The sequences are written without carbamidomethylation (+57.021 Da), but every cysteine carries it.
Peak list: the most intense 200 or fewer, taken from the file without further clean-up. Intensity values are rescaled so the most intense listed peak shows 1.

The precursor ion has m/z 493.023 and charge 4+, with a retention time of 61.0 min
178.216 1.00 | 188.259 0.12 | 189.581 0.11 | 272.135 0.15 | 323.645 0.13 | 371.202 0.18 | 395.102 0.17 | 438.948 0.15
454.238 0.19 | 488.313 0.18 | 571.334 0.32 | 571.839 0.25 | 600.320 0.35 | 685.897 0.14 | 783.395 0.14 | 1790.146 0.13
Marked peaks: y4 (488.313); y9 2+ (571.334); b2 (272.135); b3 (371.202); b5 (600.320); b4-H2O (454.238); y9 2+ isotope (571.839)
Proposed peptide: RDVTQLDPNK[GG]SLLEVK (highly likely)
PTMs: a diglycine remnant of ubiquitin on K10 | Chemical formula: C84H145N25O29 | Monoisotopic mass: 1968.0640 Da | Matched intensity: 44% | Bonds covered: 5 of 15 | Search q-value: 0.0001 | Species: Homo sapiens | Residues whose order the peaks leave open: R1-D2, T4-Q5, L6-D7, P8-L12, L13-K16

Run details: The sample is from Homo sapiens. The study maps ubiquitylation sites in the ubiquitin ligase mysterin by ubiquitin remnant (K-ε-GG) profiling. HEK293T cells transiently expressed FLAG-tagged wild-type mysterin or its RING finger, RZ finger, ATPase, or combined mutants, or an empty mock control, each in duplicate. Sample conditions: strain: HEK293T; material: cells; genotype: mysterin RING finger mutant (H4014N) overexpression; extract: K-ε-GG ubiquitin remnant peptide enrichment. The proteins had been digested by trypsin. MS2 spectra: HCD, acquired on Orbitrap Fusion Lumos.